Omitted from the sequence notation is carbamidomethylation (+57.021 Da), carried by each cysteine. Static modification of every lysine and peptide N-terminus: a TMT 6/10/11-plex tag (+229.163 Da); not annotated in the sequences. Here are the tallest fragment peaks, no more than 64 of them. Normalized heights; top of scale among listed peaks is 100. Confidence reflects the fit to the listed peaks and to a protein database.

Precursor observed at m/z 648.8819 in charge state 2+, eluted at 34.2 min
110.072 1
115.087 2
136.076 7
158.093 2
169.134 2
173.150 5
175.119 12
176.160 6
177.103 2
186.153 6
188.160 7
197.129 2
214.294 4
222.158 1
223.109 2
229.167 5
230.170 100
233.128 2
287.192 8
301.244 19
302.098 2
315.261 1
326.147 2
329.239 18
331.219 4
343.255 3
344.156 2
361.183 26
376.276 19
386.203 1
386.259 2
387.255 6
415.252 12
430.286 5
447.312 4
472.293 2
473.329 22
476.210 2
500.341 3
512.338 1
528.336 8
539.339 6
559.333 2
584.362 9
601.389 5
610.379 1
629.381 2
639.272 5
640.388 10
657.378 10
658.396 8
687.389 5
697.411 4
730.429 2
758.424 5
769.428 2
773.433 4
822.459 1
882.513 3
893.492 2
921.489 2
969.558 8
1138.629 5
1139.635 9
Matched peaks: 376.276 y1 +K, 539.339 y2 +Y, 640.388 y3 +T, 769.428 y4 +E, 882.513 y5 +L, 287.192 b1 +G, 415.252 b2 +Q, 528.336 b3 +L, 657.378 b4 +E, 758.424 b5 +T, 921.489 b6 +Y, 387.255 a2, 500.341 a3, 629.381 a4, 730.429 a5, 893.492 a6, 136.076 Imm-Y, 230.170 intact tag
Call: GQLETYK (confidence 0.99)
Intensity explained: 46%; Bond coverage: 6 of 6; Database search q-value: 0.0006; Protein match: Protein Hook homolog 3 (Hook3, Q8BUK6); Measured neutral mass: 1295.749 Da; Stretches of unproven order: none

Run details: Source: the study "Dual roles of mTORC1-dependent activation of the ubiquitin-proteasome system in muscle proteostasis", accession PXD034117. organism=Mus musculus. Recorded for this sample: material: skeletal muscle. The proteins underwent trypsin digestion. Instrument used: Q Exactive HF.